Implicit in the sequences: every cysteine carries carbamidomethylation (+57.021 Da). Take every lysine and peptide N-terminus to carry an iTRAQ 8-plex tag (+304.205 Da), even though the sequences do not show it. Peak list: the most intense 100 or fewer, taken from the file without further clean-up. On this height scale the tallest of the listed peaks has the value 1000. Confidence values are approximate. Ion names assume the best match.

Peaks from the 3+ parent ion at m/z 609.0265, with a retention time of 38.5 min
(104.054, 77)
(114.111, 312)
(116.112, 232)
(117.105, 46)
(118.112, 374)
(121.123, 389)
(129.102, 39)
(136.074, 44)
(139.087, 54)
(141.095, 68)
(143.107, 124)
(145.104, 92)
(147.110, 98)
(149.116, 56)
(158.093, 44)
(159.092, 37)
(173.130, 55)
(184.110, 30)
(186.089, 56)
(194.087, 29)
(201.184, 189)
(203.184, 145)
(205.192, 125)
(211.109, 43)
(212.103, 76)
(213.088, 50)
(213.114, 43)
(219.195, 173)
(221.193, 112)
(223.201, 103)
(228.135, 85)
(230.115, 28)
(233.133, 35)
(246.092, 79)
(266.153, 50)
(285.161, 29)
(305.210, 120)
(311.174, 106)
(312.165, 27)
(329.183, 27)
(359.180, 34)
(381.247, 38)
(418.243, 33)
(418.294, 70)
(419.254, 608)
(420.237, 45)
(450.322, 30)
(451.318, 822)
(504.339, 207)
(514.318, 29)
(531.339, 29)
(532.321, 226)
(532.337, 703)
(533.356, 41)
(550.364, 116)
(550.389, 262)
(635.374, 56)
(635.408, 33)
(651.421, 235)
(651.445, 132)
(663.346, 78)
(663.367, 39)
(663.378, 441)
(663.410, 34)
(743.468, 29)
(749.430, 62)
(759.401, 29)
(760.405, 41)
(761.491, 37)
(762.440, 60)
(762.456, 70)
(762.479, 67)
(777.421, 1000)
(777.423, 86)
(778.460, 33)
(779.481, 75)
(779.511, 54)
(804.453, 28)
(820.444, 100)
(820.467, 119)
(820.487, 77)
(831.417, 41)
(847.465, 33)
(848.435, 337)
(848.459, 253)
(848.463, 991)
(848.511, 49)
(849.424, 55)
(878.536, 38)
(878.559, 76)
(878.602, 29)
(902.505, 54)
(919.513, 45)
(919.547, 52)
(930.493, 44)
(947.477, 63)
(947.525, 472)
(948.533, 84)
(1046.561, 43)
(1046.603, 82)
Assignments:
- y1, 451.318
- y2, 550.389
- y4, 779.481
- y5, 878.559
- b1, 419.254
- b2, 532.337
- b3, 663.378
- b4, 777.423
- b5, 848.459
- b6, 947.525
- b7, 1046.603
- y2-NH3, 533.356
- y4-H2O, 761.491
- y4-NH3, 762.456
- y4-H2O²⁺, 381.247
- b4-H2O, 759.401
- b4-NH3, 760.405
- b6-NH3, 930.493
- a2, 504.339
- a4, 749.430
- a5, 820.467
- NA-CO internal, 158.093
- NA internal, 186.089
- QT-H2O internal, 212.103
- VQ internal, 228.135
- QT internal, 230.115
- MN internal, 246.092
- VQT internal, 329.183
- imm(M), 104.054
- whole tag, 305.210
- reporter, 114.111
- reporter, 116.112
- reporter, 117.105
- reporter, 118.112
- b6 13C, 948.533
Likeliest peptide: NLMNAVVQTVK
Match confidence: almost certain, 99%
PTMs: only the fixed ones
Chemical formula: C66[13C]14H141N21[15N]2O22S
Monoisotopic mass: 1824.0753 Da
Cleavages seen: 9 of 10
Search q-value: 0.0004
Order not fixed by the main ion series: Q8-T9

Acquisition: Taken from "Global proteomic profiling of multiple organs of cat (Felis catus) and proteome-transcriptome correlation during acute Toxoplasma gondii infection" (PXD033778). The specimen is from Felis catus. Experimental condition: time: 7 days post-infection. Enzyme: trypsin. Instrument: TripleTOF 5600.